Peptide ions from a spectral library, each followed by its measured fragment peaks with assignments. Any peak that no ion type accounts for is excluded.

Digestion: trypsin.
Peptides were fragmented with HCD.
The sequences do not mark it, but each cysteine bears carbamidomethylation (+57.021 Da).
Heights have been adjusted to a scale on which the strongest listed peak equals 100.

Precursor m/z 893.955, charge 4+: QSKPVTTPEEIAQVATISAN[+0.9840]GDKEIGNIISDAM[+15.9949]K
356.145 100 [int. PEE]
1033.010 100 [y20++]
567.244 92 [y5]
549.277 82 [b10++]
680.328 79 [y6]
1097.549 73 [b10]
890.425 71 [y17++]
365.185 66 [y3]
964.477 61 [y9]
129.102 61 [y1-H2O]
540.270 58 [b10-H2O++]
742.411 57 [b7]
997.490 53 [y19++]
811.390 47 [y15++]
227.103 44 [int. PE]
200.103 44 [int. AQ]
1001.010 44 [y20-CH4SO++]
1082.544 42 [y21++]
846.908 39 [y16++]
469.229 37 [int. PEEI]
705.366 36 [b13++]
725.386 36 [b7-NH3]
1080.525 36 [b10-NH3]
858.427 35 [y17-CH4SO++]
724.400 35 [b7-H2O]
294.149 34 [y2]
946.966 33 [y18++]
753.875 33 [y14++]
605.819 31 [b11++]
668.322 31 [int. PEEIAQ]
503.247 30 [y5-CH4SO]
641.340 30 [b12++]
1210.632 27 [b11]
1281.671 27 [b12]
616.330 25 [y6-CH4SO]
480.212 25 [y4]
299.171 24 [int. AQV]
199.108 22 [int. TP]
215.139 22 [int. TI]
1506.750 21 [y14]
596.814 21 [b11-H2O++]
1024.504 20 [y20-NH3++]
541.267 20 [y15+++]
313.187 19 [int. SKP]
1077.564 19 [y10]
779.393 19 [y15-CH4SO++]
1079.541 19 [b10-H2O]
228.135 18 [int. QV]
200.140 18 [int. QV-CO]
540.315 18 [b5]
632.331 18 [b12-H2O++]
1146.578 17 [y22++]
Estimated confidence: 99%